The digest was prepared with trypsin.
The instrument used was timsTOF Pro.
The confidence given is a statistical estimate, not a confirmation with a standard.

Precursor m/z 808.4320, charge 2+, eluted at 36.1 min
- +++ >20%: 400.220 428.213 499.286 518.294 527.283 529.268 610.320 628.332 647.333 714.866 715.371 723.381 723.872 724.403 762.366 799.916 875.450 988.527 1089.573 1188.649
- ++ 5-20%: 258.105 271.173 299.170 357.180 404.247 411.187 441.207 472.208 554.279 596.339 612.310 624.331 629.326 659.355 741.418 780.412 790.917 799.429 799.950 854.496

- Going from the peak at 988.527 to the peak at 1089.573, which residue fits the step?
  The peaks are 101.046 apart, matching threonine (T) with residue mass 101.048.

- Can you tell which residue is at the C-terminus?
  Lysine [K].

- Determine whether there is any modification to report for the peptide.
  None to report.

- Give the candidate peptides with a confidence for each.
  GLQEVTILDENKEK [firm]

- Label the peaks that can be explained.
  a(3) at 271.173, b(3) at 299.170, QEV internal at 357.180, a(4) at 400.220, y(3) at 404.247, b(4)-NH3 at 411.187, b(4) at 428.213, LDEN internal at 472.208, a(5) at 499.286, y(4) at 518.294, b(5) at 527.283, b(6)-H2O at 610.320, b(6) at 628.332, y(5)-H2O at 629.326, y(5) at 647.333, y(11)++ at 659.355, y(12)-NH3++ at 714.866, y(12)-NH3++ iso1 at 715.371, y(12)++ at 723.381, b(7) at 741.418, y(6) at 762.366, parent-H2O++ at 799.429, parent-NH3++ at 799.916, b(8) at 854.496, y(7) at 875.450, y(8) at 988.527, y(9) at 1089.573, y(10) at 1188.649

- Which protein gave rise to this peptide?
  Putative beta-lactamase-inhibitor-like PepSY-like domain-containing protein (E1I98_17580, A0A4R4GDZ2), residues 198 to 211 (not unique: other genes encoding it, 5).

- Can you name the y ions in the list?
  y3, y4, y5, y6, y7, y8, y9, y10, y11 and y12.

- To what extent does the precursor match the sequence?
  Theoretical m/z 808.4305; mass error +1.8 ppm.